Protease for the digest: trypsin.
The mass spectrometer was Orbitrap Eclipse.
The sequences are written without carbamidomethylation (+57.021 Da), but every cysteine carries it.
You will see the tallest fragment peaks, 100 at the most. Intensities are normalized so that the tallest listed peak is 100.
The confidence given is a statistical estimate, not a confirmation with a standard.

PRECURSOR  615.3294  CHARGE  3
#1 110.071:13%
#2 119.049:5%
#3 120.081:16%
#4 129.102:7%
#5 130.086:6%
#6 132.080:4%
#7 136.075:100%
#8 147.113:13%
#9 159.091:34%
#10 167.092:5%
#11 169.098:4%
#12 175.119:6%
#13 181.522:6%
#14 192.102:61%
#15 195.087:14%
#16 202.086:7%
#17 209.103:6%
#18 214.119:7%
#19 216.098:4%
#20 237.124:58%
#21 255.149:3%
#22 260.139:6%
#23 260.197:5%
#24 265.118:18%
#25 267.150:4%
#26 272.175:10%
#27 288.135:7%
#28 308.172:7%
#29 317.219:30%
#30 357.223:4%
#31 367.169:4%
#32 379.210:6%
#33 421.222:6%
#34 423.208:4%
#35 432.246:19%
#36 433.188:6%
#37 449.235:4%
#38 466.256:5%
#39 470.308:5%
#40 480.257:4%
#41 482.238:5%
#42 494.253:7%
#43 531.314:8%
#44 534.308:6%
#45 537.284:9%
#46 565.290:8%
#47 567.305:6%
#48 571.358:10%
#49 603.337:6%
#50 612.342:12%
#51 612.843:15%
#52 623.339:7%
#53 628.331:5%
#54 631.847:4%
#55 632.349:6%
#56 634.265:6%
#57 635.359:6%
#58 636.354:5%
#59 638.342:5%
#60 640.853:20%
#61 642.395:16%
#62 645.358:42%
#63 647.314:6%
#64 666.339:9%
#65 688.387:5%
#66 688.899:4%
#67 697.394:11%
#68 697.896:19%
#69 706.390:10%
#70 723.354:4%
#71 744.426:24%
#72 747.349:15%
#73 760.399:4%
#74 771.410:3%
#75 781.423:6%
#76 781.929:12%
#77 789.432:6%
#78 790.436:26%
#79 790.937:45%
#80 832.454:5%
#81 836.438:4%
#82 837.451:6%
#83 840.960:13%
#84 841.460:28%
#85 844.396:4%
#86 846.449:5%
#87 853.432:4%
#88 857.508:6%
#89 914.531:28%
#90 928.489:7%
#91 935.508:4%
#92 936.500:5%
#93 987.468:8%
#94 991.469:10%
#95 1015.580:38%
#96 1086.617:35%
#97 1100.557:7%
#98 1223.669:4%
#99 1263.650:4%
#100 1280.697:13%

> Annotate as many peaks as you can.
  147.113 y1 +K
  260.197 y2 +L
  317.219 y3 +G
  432.246 y4 +D
  531.314 y5 +V
  645.358 y6 +N
  744.426 y7 +V
  857.508 y8 +L
  914.531 y9 +G
  1015.580 y10 +T
  1086.617 y11 +A
  1223.669 y12 +H
  612.342 y12^2
  1280.697 y13 +G
  640.853 y13^2
  697.394 y14^2 +L
  790.436 y15^2 +W
  840.960 y16^2 +T
  265.118 b2 +YT
  987.468 b9
  1100.557 b10 +L
  129.102 y1-18
  130.086 y1-17
  628.331 y6-17
  603.337 y12-18^2
  631.847 y13-18^2
  688.387 y14-18^2
  781.423 y15-18^2
  433.188 b3-18
  237.124 a2
  423.208 a3
  167.092 int(GH-28)
  195.087 int(GH)
  209.103 int(HA)
  214.119 int(VN)
  260.139 int(TW-28)
  288.135 int(TW)
  308.172 int(LGH)
  379.210 int(LGHA)
  494.253 int(WLGH)
  110.071 immonium H
  136.075 immonium Y
  159.091 immonium W
  612.843 y12^2 isotope
  632.349 y13-18^2 isotope
  697.896 y14^2 isotope
  790.937 y15^2 isotope

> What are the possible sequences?
YTWLGHATGLVNVDGLK
Chance of being right: 99%

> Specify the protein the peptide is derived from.
N-acyl-phosphatidylethanolamine-hydrolyzing phospholipase D family protein (TGME49_320490, A0A125YX08), residues 466 to 482.